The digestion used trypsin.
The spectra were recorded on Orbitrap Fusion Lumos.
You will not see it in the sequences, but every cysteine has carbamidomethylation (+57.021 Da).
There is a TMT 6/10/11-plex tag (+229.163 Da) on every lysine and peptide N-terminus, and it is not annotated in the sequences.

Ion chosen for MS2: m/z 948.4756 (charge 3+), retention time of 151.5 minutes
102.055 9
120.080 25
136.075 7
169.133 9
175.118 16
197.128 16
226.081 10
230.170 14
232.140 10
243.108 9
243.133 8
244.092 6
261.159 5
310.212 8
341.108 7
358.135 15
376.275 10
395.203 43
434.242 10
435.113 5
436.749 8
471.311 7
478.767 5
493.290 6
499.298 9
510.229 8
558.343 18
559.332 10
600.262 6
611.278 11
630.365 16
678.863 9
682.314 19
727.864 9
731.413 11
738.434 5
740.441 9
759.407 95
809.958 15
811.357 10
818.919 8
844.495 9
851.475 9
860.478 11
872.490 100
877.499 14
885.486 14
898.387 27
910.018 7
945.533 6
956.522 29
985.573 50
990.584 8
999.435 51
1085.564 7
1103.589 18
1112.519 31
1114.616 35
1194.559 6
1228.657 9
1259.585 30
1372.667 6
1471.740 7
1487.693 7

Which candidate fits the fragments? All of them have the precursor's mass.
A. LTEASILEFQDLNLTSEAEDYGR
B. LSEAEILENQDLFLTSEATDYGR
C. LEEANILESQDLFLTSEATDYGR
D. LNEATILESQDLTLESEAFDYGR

Answer: B
The matched b and y ions number 6 for A, 21 for B, 15 for C and 4 for D.

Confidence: 99%
Assigned peaks:
| m/z | ion |
|---|---|
| 102.06 | immonium E |
| 120.08 | immonium F |
| 136.08 | immonium Y |
| 175.12 | y1+ |
| 226.08 | int EN-H2O |
| 230.17 | intact tag |
| 232.14 | y2+ |
| 243.11 | int NQ |
| 243.13 | int EI |
| 244.09 | int EN |
| 261.16 | int LF |
| 358.14 | int NQD |
| 395.20 | y3+ |
| 510.23 | y4+ |
| 559.33 | b3+ |
| 611.28 | y5+ |
| 630.37 | b4+ |
| 682.31 | y6+ |
| 731.41 | a5+ |
| 759.41 | b5+ |
| 811.36 | y7+ |
| 844.50 | a6+ |
| 872.49 | b6+ |
| 898.39 | y8+ |
| 985.57 | b7+ |
| 999.44 | y9+ |
| 1112.52 | y10+ |
| 1114.62 | b8+ |
| 1228.66 | b9+ |
| 1259.59 | y11+ |
| 1372.67 | y12+ |
| 1471.74 | b11+ |
| 1487.69 | y13+ |